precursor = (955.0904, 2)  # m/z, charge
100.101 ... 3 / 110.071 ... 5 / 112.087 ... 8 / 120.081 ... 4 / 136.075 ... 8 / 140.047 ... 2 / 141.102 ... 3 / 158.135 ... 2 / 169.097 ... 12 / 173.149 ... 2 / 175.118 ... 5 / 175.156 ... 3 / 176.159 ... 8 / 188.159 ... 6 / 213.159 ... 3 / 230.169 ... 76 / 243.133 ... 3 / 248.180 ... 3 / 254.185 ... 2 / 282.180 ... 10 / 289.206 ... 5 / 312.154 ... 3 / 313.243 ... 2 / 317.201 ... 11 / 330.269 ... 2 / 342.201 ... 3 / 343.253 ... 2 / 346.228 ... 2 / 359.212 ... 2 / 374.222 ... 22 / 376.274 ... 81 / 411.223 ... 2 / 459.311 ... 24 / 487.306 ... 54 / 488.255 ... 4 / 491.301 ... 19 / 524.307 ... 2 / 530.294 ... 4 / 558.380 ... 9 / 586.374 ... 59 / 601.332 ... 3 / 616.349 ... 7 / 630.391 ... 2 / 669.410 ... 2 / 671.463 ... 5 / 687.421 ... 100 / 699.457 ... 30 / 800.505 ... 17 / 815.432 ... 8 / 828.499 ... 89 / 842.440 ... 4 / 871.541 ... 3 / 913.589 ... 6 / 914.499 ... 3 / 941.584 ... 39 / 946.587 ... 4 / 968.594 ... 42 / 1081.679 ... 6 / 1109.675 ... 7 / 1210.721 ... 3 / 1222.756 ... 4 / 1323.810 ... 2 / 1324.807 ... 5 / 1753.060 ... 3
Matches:
1. [TMT6plex]-SGIVIEIPAIPVDK[TMT6plex]	99%
Modified residues: a TMT 6/10/11-plex tag on the N-terminus and a TMT 6/10/11-plex tag on K14
Elemental formula: C83[13C]8H155N17[15N]2O24
Calculated monoisotopic mass: 1908.1701 Da
Matched intensity: 86%
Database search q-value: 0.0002
Precursor neutral mass: 1908.166 Da
Order taken from the database: P11-V12
Peak identities: int. PA-CO = 141.102, int. PA = 169.097, int. IV = 213.159, tag ion = 230.169, int. IE = 243.133, int. IPA = 282.180, a1 = 289.206, int. PVD = 312.154, b1 = 317.201, int. VIE = 342.201, a2 = 346.228, b2 = 374.222, y1 = 376.274, int. EIPA = 411.223, a3 = 459.311, b3 = 487.306, y2 = 491.301, a4 = 558.380, b4 = 586.374, y4-H2O = 669.410, a5 = 671.463, y4 = 687.421, b5 = 699.457, y5 = 800.505, b6 = 828.499, y6 = 871.541, a7 = 913.589, b7 = 941.584, y7 = 968.594, y8 = 1081.679, b9 = 1109.675, y9 = 1210.721, b10 = 1222.756, y10 = 1323.810

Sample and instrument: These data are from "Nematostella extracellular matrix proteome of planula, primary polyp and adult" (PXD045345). The sample under study is from Nematostella vectensis. The study defines the extracellular matrix proteome (matrisome) of the sea anemone Nematostella vectensis and how it changes across life stages. Decellularized mesoglea from planula larvae (3 dpf), primary polyps (10 dpf) and adults was analysed in biological triplicates by TMT9plex quantitative proteomics with high pH fractionation. Sample conditions: material: decellularized mesoglea (extracellular matrix). Proteins were cut into peptides with trypsin. Instrument | Q Exactive.